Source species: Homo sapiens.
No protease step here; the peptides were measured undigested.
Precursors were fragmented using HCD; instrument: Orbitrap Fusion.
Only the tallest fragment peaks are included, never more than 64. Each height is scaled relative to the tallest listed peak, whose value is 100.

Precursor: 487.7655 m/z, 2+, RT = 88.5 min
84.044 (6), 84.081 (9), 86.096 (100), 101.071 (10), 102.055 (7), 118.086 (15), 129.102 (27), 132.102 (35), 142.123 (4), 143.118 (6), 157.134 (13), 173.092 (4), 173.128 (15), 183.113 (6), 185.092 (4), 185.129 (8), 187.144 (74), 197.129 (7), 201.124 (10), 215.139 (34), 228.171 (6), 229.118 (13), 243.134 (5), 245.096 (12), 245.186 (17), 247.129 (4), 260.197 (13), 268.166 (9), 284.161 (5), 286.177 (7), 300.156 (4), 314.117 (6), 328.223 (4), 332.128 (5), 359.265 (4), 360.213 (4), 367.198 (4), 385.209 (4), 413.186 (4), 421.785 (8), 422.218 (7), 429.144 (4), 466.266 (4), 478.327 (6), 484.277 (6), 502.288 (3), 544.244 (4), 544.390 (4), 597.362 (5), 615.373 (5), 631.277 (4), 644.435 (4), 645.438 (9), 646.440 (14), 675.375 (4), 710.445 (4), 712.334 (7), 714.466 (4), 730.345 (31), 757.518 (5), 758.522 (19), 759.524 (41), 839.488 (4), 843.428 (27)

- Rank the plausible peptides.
  ALDPM[+15.9949]SVLL
Confidence: good
Other contenders: none

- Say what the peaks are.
  86.096: immonium L/I; 132.102: y1; 157.134: a2; 185.129: b2; 245.186: y2; 300.156: b3; 314.117: internal-PM[+15.9949]S-H2O; 332.128: internal-PM[+15.9949]S; 544.244: b5; 631.277: b6; 675.375: y6; 712.334: b7-H2O; 730.345: b7; 839.488: y8-CH4SO; 843.428: b8
Probable co-eluting peptide: TLLTAIVKL [z=2] - 215.139: b2; 260.197: y2; 328.223: b3; 359.265: y3; 644.435: y6; 757.518: y7